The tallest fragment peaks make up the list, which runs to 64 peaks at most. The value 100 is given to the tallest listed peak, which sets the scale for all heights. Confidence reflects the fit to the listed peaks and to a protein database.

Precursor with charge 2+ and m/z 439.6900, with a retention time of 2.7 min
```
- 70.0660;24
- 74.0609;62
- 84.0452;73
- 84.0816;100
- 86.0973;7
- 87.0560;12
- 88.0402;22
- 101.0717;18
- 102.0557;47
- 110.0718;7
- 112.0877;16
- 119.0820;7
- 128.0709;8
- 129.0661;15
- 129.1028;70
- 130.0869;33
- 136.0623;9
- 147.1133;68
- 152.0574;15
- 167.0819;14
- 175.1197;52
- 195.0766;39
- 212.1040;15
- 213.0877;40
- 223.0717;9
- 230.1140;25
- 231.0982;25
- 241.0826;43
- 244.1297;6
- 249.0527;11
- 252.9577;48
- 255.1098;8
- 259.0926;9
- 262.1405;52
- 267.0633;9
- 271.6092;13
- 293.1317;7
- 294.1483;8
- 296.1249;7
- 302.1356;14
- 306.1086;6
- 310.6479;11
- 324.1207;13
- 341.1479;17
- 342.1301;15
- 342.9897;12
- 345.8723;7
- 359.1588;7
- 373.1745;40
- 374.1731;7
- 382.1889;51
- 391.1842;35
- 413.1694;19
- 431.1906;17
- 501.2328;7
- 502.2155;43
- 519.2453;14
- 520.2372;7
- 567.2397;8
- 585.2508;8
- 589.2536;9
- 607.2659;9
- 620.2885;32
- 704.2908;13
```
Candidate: EETQEDK
Confidence in the match: 99%
Elemental formula: C34H55N9O18; Monoisotopic mass: 877.3665 Da; Error: -1.2 ppm; Measured neutral mass: 877.365 Da
Marked peaks:
| m/z | ion |
|---|---|
| 147.1133 | y1 |
| 262.1405 | y2 |
| 391.1842 | y3 |
| 519.2453 | y4 |
| 620.2885 | y5 |
| 310.6479 | y5 2+ |
| 259.0926 | b2 |
| 129.1028 | y1-H2O |
| 130.0869 | y1-NH3 |
| 244.1297 | y2-H2O |
| 373.1745 | y3-H2O |
| 501.2328 | y4-H2O |
| 502.2155 | y4-NH3 |
| 302.1356 | y5-NH3 2+ |
| 241.0826 | b2-H2O |
| 342.1301 | b3-H2O |
| 102.0557 | a1 |
| 231.0982 | a2 |
| 341.1479 | internal-ETQ-H2O |
| 359.1588 | internal-ETQ |
| 74.0609 | imm T |
| 84.0452 | imm E-H2O |
| 84.0816 | imm K-NH3 |
| 88.0402 | imm D |
| 101.0717 | imm Q |

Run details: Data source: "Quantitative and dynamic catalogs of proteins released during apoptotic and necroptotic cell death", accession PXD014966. Sample source (organism): Homo sapiens. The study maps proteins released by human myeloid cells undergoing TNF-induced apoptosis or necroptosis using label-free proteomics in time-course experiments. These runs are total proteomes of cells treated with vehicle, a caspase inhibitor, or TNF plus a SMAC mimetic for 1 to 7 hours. Recorded for this sample: time: 7 h; method: label-free. Protease: trypsin. The technique used to fragment the peptides was HCD.